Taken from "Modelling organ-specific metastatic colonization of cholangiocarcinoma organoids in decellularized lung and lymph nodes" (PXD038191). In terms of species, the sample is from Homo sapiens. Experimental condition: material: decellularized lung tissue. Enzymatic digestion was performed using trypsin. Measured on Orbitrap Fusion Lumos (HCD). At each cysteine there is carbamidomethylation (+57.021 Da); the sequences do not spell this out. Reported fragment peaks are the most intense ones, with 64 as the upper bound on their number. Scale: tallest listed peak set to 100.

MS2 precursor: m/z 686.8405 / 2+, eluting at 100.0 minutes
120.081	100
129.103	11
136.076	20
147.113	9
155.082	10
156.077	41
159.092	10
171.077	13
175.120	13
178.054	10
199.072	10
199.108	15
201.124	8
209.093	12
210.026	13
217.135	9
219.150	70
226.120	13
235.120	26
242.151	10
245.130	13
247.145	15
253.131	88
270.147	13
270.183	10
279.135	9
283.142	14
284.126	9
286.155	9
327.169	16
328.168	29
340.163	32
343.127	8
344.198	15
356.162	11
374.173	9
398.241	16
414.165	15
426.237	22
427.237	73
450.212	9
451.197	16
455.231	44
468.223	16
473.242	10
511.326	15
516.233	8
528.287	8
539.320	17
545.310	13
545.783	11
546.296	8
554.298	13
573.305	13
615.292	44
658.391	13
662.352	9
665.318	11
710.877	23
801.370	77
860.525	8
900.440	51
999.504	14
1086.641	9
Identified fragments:
  156.077 y1
  253.131 y2
  340.163 y3
  468.223 y4
  615.292 y5
  801.370 y6
  900.440 y7
  999.504 y8
  374.173 b3
  473.242 b4
  235.120 y2-H2O
  450.212 y4-H2O
  451.197 y4-NH3
  209.093 b2-H2O
  356.162 b3-H2O
  455.231 b4-H2O
  554.298 b5-H2O
  199.108 a2
  217.135 int. PF-CO
  219.150 int. FV-CO
  245.130 int. PF
  247.145 int. FV
  286.155 int. VW
  344.198 int. PFV
  120.081 F immonium
  159.092 W immonium
Top hit: EPFVVWFQSPH 0.99
Calculated monoisotopic mass: 1371.6612 Da
Explained intensity: 59%
Bonds covered: 8 of 10
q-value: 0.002
Protein's organism: Homo sapiens
Stretches of unproven order: E1-F3